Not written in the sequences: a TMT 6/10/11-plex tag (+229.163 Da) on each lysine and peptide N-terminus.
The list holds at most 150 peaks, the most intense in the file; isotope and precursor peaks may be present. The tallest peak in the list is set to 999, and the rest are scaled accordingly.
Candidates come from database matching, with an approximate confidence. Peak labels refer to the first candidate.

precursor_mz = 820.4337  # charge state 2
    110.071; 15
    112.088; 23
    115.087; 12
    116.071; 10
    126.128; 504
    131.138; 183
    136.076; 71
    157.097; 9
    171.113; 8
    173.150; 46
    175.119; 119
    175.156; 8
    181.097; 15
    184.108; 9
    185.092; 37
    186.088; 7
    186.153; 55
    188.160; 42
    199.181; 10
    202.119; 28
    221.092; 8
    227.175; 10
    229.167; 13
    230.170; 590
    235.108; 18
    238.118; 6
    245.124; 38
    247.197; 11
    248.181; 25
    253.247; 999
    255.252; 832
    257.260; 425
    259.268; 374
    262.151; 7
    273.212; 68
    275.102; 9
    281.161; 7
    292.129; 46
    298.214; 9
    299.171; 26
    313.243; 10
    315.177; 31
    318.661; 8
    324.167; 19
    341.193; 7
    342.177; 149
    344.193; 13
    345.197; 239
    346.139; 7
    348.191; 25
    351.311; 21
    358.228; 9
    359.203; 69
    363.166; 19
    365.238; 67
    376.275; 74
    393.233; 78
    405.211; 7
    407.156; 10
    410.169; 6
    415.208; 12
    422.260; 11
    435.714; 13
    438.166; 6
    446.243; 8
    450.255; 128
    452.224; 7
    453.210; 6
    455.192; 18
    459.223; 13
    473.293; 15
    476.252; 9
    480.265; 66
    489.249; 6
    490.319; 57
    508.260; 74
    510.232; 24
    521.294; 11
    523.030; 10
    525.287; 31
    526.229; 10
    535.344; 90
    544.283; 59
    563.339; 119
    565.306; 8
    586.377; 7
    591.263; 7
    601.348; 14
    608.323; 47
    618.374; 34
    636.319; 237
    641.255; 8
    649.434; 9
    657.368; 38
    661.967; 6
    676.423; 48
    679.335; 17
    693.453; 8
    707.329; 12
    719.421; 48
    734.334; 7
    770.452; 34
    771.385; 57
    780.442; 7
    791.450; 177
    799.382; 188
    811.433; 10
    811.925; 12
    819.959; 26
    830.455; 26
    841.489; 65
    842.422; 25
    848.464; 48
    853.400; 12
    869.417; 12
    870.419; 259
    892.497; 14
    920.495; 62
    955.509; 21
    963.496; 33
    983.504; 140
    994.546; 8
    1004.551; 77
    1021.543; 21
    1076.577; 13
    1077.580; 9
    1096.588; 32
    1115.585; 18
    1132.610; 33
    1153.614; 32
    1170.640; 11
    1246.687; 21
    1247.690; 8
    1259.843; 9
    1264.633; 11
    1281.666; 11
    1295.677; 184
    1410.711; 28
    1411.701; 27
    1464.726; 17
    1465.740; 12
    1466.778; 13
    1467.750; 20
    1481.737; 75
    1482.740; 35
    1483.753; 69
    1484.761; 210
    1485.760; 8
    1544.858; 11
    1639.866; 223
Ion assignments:
- Imm-R-NH3, 112.088
- tag reporter, 126.128
- tag reporter, 131.138
- Imm-Y, 136.076
- y(1), 175.119
- cleaved tag, 230.170
- y(2)-NH3, 245.124
- y(2), 262.151
- internal ALI, 298.214
- internal IGQ, 299.171
- y(3)-H2O, 341.193
- y(3)-NH3, 342.177
- b(1), 345.197
- internal YAL, 348.191
- y(3), 359.203
- internal QYA, 363.166
- internal YQY, 455.192
- internal QYAL, 476.252
- a(2), 480.265
- b(2), 508.260
- internal YQYA, 526.229
- y(5), 544.283
- a(3), 608.323
- b(3), 636.319
- y(6), 657.368
- y(7), 770.452
- a(4), 771.385
- b(4), 799.382
- precursor-H2O 2+, 811.433
- precursor-NH3 2+, 811.925
- y(8), 841.489
- a(5), 842.422
- b(5)-NH3, 853.400
- b(5), 870.419
- a(6), 955.509
- b(6), 983.504
- y(9), 1004.551
- b(7), 1096.588
- y(10)-NH3, 1115.585
- y(10), 1132.610
- b(8), 1153.614
- b(9)-NH3, 1264.633
- b(9), 1281.666
- y(11), 1295.677
- precursor, 1639.866
Candidate: DYQYALIGQPSR
Confidence in the match: 0.99
Elemental formula: C71[13C]4H115N18[15N]O22 | Calculated monoisotopic mass: 1638.8569 Da | Error: -2.4 ppm | Matched intensity: 43% | Cleavages seen: 11 of 11 | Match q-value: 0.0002 | Precursor neutral mass: 1638.853 Da
Apparently also in the isolation window: YGLLDETQNK (2+), giving y(1) 376.275, b(2) 450.255, y(2) 490.319, b(3) 563.339, y(3) 618.374, b(4) 676.423, y(4) 719.421, b(5) 791.450, y(5) 848.464, b(6) 920.495, y(6) 963.496, b(7) 1021.543, y(7) 1076.577, y(9) 1246.687

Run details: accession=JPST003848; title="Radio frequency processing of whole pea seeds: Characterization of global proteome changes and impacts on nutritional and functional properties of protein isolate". Taxon: Lathyrus oleraceus subsp. oleraceus. Conditions of this sample: material: seed protein isolate. The proteins had been digested by trypsin. MS instrument: Q Exactive.